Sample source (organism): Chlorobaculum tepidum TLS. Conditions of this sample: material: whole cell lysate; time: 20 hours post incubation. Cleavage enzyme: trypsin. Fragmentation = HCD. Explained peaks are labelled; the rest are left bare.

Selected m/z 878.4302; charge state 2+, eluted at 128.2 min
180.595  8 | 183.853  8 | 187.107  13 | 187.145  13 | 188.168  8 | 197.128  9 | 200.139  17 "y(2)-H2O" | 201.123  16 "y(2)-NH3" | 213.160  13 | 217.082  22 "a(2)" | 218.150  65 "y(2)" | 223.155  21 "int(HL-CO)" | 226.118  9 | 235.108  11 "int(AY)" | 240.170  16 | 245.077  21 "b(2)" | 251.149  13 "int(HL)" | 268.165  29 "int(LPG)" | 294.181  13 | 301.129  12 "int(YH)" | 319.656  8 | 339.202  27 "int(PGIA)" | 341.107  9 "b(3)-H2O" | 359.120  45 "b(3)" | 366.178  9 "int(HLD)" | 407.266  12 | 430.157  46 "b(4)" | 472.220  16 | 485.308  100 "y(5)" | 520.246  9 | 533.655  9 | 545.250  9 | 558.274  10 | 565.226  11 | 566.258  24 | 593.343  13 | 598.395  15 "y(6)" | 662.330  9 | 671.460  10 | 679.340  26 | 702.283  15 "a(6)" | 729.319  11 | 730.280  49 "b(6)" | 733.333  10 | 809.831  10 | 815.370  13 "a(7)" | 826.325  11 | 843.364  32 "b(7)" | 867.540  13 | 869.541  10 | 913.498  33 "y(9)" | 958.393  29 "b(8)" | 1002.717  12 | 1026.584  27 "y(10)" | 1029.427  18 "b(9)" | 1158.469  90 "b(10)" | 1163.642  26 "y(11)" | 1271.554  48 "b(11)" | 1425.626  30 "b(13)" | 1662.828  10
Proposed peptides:
1. DENAYHLDAELPGIAK	99%
Mods: none | Chemical formula: C77H118N20O27 | Monoisotopic mass: 1754.8475 Da | Error: -1.0 ppm | Share of listed intensity explained: 71% | Bond coverage: 12 of 15 | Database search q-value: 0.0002 | Source protein: Heat shock protein, HSP20 family (CT0644, Q8KEP2) | Protein positions: 35-50 | Taxon: Chlorobaculum tepidum | Specificity: one end was not made by the enzyme | Order not fixed by the main ion series: D1-E2, P12-G13, A15-K16